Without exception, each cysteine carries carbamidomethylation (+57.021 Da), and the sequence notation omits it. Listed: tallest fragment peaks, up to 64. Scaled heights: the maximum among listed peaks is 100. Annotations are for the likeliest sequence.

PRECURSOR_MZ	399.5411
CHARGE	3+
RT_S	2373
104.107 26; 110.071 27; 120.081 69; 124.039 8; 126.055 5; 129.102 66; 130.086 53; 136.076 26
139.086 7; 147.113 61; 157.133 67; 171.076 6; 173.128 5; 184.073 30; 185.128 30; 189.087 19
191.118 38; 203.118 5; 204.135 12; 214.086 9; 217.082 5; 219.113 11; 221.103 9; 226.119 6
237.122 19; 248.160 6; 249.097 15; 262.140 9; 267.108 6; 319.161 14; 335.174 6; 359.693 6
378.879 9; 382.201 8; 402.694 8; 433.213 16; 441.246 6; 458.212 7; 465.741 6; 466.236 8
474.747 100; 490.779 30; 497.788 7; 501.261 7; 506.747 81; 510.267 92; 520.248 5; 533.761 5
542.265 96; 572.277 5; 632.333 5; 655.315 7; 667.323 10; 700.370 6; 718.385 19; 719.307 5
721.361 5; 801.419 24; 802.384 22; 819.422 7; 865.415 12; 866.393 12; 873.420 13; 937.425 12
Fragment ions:
120.081 → Imm-F
129.102 → y_1-H2O+
130.086 → y_1-NH3+
147.113 → y_1+
157.133 → a_2+
185.128 → b_2+
191.118 → internal AF-CO
219.113 → internal AF
262.140 → y_2+
319.161 → y_3+
359.693 → y_7++
433.213 → y_8++
474.747 → y_9-CH4SO++
506.747 → y_9++
510.267 → y_10-CH4SO++
542.265 → y_10++
700.370 → y_7-H2O+
718.385 → y_7+
801.419 → y_8-CH4SO+
865.415 → y_8+
First choice: LAFM[+15.9949]SRGVGDK
Chance of being right: 0.99
Chemical formula: C51H85N15O16S
Precursor mass error: -0.4 ppm
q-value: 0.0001
Protein: Ubiquitin carboxyl-terminal hydrolase CYLD (CYLD, Q9NQC7)
Species: Homo sapiens
Order taken from the database: S5-V8

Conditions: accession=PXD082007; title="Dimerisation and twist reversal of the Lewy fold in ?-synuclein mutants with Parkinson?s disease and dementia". Species of origin: Homo sapiens. Sample details: material: brain; extract: sarkosyl-insoluble fraction; clinical group: Parkinson's disease; method: label-free LC-MS/MS, Q Exactive Plus. Protease: trypsin. Precursor fragmentation: HCD.